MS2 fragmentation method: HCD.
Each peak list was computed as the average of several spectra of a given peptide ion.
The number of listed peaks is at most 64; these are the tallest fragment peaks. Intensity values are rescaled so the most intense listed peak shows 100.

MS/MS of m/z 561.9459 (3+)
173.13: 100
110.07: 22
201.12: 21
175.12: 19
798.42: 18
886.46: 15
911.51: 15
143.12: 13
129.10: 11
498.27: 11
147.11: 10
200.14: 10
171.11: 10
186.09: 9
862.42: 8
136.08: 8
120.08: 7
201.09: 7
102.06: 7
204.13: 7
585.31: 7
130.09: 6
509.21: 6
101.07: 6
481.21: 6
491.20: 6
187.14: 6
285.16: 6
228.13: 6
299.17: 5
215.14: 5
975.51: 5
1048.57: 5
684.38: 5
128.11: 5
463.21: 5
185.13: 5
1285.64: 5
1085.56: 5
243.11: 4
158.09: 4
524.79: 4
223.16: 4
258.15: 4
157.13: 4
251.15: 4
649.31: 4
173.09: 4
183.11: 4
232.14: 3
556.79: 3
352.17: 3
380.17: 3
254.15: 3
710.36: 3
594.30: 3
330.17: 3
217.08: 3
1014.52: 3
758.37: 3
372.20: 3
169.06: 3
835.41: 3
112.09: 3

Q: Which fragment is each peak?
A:
175.12,y1
649.31,y5
862.42,y7
975.51,y8
556.79,y9^2+
201.12,b2
330.17,b3
158.09,y1-17
372.20,y3-64
585.31,y5-64
684.38,y6-64
798.42,y7-64
911.51,y8-64
1048.57,y9-64
524.79,y9-64^2+
183.11,b2-18
173.13,a2
243.11,internal GGQ
380.17,internal GGQH
101.07,immonium Q
102.06,immonium E
110.07,immonium H
112.09,immonium R-17

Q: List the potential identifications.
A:
1) SIEGGQHLNVNVM[Oxidation]NR (99%)